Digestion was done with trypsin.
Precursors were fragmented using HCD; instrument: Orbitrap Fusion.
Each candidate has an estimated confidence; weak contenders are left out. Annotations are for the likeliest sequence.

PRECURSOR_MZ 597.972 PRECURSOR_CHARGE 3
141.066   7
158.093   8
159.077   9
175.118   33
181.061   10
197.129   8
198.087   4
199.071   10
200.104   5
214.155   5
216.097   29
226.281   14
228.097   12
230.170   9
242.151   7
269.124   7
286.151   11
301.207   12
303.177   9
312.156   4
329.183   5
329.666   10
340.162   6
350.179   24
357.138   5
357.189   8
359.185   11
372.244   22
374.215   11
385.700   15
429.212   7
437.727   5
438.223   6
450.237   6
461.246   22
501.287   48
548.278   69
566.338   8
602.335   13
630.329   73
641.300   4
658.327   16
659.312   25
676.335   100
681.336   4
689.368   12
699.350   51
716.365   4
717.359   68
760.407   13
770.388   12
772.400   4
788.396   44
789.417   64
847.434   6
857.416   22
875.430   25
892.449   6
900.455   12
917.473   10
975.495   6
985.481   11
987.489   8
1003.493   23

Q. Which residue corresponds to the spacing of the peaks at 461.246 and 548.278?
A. Gap: 87.032 | Match: serine (S) | Residue mass: 87.032

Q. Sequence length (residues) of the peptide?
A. 15 amino acid residues.

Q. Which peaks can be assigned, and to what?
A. 175.118 = y(1); 303.177 = y(2); 374.215 = y(3); 461.246 = y(4); 548.278 = y(5); 676.335 = y(6); 789.417 = y(7); 917.473 = y(8); 301.207 = b(1); 372.244 = b(2); 501.287 = b(3); 630.329 = b(4); 717.359 = b(5); 788.396 = b(6); 875.430 = b(7); 1003.493 = b(8); 158.093 = y(1)-NH3; 286.151 = y(2)-NH3; 357.189 = y(3)-NH3; 658.327 = y(6)-H2O; 659.312 = y(6)-NH3; 329.666 = y(6)-H2O++; 772.400 = y(7)-NH3; 900.455 = y(8)-NH3; 450.237 = y(8)-H2O++; 987.489 = y(9)-NH3; 699.350 = b(5)-H2O; 770.388 = b(6)-H2O; 857.416 = b(7)-H2O; 985.481 = b(8)-H2O; 602.335 = a(4); 689.368 = a(5); 760.407 = a(6); 847.434 = a(7); 975.495 = a(8); 141.066 = internal SA-H2O; 159.077 = internal SA; 198.087 = internal SQ-H2O; 200.104 = internal AQ; 214.155 = internal QI-CO; 216.097 = internal SQ; 242.151 = internal QI; 329.183 = internal SQI; 230.170 = cleaved tag

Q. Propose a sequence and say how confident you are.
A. {"[TMT6plex]-AAEESASQIQSSAQR": "99%"}

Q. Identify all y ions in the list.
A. y1, y2, y3, y4, y5, y6, y7 and y8.

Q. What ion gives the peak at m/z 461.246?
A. m/z 461.246 is assigned as y(4), that is, the last 4 residues (SAQR), charge 1+.

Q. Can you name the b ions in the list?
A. b1, b2, b3, b4, b5, b6, b7 and b8.

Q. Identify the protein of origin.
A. Laminin subunit beta-3 (LAMB3, Q13751), residues 855 to 869.